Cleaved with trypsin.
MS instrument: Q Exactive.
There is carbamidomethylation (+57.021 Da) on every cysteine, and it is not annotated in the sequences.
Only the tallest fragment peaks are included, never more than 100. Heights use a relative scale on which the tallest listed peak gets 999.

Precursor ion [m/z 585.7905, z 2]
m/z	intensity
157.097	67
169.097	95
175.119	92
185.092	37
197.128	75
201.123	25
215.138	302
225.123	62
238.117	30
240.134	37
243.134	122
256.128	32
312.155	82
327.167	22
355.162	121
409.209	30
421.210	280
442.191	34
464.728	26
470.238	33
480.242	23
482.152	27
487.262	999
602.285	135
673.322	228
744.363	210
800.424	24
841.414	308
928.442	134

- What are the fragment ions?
  - SP-CO internal, 157.097
- PA internal, 169.097
- y1, 175.119
- SP internal, 185.092
- LS internal, 201.123
- a2, 215.138
- b2-H2O, 225.123
- SPA-H2O internal, 238.117
- PAA internal, 240.134
- b2, 243.134
- SPA internal, 256.128
- b3-H2O, 312.155
- SPAA internal, 327.167
- PAAD internal, 355.162
- b4-H2O, 409.209
- y8²⁺, 421.210
- y9²⁺, 464.728
- y4-NH3, 470.238
- b5-H2O, 480.242
- y4, 487.262
- y5, 602.285
- y6, 673.322
- y7, 744.363
- y8, 841.414
- y9, 928.442

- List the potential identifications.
  ELSPAADPQSR
ID confidence: 99%

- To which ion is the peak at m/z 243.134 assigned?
  m/z 243.134 corresponds to b2, i.e. the first 2 residues (EL), charge 1+.